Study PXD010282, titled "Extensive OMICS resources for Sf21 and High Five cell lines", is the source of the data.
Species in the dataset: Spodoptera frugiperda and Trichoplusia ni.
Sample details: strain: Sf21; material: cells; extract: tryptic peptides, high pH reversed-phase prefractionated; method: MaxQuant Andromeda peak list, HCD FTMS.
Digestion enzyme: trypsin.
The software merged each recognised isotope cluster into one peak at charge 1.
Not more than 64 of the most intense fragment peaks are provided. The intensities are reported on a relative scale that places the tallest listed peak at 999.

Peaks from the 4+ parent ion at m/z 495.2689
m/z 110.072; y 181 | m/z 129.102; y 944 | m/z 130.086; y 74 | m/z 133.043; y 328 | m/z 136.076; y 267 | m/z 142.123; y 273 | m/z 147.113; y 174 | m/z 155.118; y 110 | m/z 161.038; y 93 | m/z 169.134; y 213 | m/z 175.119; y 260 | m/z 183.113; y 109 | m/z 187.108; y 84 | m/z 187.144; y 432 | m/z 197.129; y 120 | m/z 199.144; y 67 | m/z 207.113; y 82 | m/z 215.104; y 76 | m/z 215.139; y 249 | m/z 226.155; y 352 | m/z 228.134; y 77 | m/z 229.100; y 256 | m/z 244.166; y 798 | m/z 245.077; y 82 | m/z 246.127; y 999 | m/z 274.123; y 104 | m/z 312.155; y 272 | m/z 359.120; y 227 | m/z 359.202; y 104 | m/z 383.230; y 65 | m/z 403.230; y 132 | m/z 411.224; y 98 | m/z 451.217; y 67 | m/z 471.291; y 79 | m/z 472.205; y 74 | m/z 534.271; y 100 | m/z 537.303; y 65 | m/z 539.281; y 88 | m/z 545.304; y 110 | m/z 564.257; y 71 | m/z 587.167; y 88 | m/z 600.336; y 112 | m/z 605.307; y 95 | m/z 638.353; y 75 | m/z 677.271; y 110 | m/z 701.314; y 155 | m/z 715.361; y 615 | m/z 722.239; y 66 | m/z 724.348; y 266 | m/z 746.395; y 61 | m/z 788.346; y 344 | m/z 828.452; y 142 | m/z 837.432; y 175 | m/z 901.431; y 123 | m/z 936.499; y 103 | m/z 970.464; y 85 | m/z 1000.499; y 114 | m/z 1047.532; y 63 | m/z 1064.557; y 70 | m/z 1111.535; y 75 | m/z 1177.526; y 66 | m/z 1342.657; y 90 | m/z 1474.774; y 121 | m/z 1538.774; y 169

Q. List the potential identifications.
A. ITPKPVDVQVISHNM[Oxidation]QR
Estimated confidence: confident
Other contenders: none found

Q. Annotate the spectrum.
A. 110.072 [imm(H)], 175.119 [y1], 187.144 [a2], 197.129 [b2-H2O], 215.139 [b2], 312.155 [int(PVD)], 411.224 [int(PVDV)], 451.217 [y7^2+], 537.303 [int(PKPVD)], 539.281 [int(PVDVQ)], 564.257 [y4], 605.307 [y10-H2O^2+], 638.353 [int(PVDVQV)], 701.314 [y5], 724.348 [y6-CH4SO], 788.346 [y6], 837.432 [y7-CH4SO], 901.431 [y7], 936.499 [y8-CH4SO], 1000.499 [y8], 1064.557 [y9-CH4SO], 1111.535 [y9-NH3], 1342.657 [y11], 1474.774 [y13-CH4SO], 1538.774 [y13]

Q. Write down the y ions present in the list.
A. y1, y4, y5, y6, y7, y8, y11 and y13.

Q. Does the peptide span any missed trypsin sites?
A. No missed sites.

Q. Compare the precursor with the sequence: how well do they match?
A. The mass error is 0.0 ppm, as the calculated m/z is 495.2689.